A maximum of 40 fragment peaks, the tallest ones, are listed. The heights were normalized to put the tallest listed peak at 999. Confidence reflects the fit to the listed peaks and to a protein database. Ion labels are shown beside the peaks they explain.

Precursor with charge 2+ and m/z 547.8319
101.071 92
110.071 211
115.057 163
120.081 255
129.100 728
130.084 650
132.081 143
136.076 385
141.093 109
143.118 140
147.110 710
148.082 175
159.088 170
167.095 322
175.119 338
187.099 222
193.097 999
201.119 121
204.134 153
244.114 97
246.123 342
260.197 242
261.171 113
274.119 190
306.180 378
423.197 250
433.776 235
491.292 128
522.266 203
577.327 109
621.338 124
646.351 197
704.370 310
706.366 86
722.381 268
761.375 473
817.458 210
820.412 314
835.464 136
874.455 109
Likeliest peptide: none found

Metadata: The sample originates from Homo sapiens. Experimental condition: strain: U2OS; material: cells; genotype: stable expression of 3xFlag-tagged C3orf33; treatment: anti-Flag affinity purification; medium: DMEM high glucose with 10% FBS; extract: anti-Flag bead eluate (3xFlag peptide competition). The digest was prepared with trypsin. The mass spectrometer used for acquisition was Q Exactive.